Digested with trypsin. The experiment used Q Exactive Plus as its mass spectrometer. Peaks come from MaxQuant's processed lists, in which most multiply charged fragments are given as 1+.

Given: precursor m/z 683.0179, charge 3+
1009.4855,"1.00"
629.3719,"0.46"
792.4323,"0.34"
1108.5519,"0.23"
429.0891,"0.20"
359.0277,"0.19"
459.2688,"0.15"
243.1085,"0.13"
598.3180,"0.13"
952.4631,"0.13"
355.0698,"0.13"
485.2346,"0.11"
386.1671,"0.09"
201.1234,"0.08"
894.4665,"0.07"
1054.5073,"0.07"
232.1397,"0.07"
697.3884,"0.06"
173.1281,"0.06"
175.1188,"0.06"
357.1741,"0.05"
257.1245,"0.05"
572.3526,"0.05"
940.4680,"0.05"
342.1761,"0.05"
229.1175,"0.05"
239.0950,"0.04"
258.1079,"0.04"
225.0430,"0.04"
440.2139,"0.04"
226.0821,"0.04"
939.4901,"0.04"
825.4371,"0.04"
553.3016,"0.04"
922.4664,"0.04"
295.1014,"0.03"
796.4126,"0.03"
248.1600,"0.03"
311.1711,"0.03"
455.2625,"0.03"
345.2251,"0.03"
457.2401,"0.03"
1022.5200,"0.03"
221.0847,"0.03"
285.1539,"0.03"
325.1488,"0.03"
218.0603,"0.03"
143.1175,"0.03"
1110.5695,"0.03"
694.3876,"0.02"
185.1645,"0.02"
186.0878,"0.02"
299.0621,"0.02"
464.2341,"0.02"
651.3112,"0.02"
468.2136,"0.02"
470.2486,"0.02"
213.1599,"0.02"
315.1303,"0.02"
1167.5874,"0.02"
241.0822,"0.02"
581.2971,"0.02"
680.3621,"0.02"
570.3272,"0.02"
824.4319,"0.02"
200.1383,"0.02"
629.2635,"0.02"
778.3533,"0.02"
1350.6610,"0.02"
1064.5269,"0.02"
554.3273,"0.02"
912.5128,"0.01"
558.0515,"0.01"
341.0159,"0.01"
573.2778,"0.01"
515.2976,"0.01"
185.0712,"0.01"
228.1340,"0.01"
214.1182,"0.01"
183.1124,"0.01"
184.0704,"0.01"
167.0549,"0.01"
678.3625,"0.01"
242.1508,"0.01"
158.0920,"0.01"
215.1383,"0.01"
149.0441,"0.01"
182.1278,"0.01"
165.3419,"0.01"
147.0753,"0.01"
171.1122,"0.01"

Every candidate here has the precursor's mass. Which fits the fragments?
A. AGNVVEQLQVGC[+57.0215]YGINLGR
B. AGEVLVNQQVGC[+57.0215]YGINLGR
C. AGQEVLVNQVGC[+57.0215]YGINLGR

Choice C (AGQEVLVNQVGC[+57.0215]YGINLGR).

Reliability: 99%
Peak labels: 175.1188 y1; 232.1397 y2; 345.2251 y3; 459.2688 y4; 572.3526 y5; 629.3719 y6; 792.4323 y7; 952.4631 y8; 1009.4855 y9; 1108.5519 y10; 1350.6610 y12; 257.1245 b3; 386.1671 b4; 485.2346 b5; 598.3180 b6; 697.3884 b7; 939.4901 b9; 158.0920 y1-NH3; 468.2136 b5-NH3; 581.2971 b6-NH3; 680.3621 b7-NH3; 922.4664 b9-NH3; 457.2401 a5; 570.3272 a6; 143.1175 int. GI-CO; 171.1122 int. GI; 185.1645 int. VL-CO; 186.0878 int. GQ; 200.1383 int. QV-CO; 201.1234 int. EV-CO; 213.1599 int. VL; 214.1182 int. VN; 218.0603 int. GC[+57.0215]; 228.1340 int. QV; 229.1175 int. EV; 243.1085 int. NQ; 258.1079 int. QE; 285.1539 int. QVG; 315.1303 int. GQE; 342.1761 int. VNQ; 357.1741 int. QEV; 455.2625 int. LVNQ